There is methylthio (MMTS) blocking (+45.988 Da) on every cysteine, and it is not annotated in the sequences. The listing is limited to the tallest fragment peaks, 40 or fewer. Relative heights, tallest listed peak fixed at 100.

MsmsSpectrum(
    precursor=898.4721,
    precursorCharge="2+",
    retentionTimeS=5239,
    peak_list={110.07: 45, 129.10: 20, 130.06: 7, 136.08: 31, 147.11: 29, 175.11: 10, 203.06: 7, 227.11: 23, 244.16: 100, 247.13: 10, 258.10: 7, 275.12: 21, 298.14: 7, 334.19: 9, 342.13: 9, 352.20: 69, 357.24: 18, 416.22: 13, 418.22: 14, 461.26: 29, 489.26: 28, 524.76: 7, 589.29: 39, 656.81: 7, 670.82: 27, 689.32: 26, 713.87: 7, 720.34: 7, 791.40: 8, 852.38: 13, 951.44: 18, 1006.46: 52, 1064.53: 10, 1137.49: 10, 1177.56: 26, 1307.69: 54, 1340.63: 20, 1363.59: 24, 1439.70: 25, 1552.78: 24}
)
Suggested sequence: TIHHPFSVEEYVLPK [0.99]
Modified residues: none | Mass error: -0.5 ppm | Backbone bonds with an ion: 9 of 14 | Taxon: Gallus gallus
Peak annotations: {"y2": 244.16, "b3": 352.20, "y11": 1307.69, "imm. H": 110.07, "b10^2": 589.29, "imm. Y": 136.08, "y1": 147.11, "a4": 461.26, "b4": 489.26, "b11^2": 670.82, "b10": 1177.56, "b12": 1439.70, "b13": 1552.78, "internal HH": 275.12, "y1-H2O": 129.10, "b11": 1340.63, "y3": 357.24, "internal HH-CO": 247.13, "b3-H2O": 334.19, "y13^2": 791.40, "y12-H2O^2": 713.87, "b9^2": 524.76, "b12^2": 720.34}

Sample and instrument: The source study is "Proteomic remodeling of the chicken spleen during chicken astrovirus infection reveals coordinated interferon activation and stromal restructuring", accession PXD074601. Sample species: Gallus gallus. Sample details: strain: specific-pathogen-free White Leghorn; material: spleen; time: 4 days post-infection. Peptides were generated by digestion with trypsin. Acquisition was done on Q Exactive.